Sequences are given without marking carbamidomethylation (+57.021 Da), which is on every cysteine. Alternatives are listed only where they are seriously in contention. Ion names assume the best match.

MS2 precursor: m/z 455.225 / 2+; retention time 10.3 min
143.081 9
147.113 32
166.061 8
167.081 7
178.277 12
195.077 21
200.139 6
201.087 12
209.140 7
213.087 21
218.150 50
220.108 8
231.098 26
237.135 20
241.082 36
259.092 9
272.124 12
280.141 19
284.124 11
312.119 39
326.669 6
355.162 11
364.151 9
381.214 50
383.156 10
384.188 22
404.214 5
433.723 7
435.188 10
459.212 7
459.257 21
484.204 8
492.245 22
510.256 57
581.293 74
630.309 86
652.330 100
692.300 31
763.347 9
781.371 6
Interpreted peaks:
  147.113 y1 +K
  404.214 y3 +QE
  630.309 y5 +PE
  384.188 y6^2+ +H
  143.081 b1 +(carb)-V
  280.141 b2 +H
Sequence: (carb)-VHPEQEK
Estimated confidence: 0.80

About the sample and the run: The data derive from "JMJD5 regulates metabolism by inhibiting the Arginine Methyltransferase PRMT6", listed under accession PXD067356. Species listed for the study: Homo sapiens and Mus musculus. The sample: genotype: JMJD5 catalytically dead mutant. Enzymatic digestion was performed using trypsin. MS2 spectra: HCD, acquired on Orbitrap Fusion Lumos.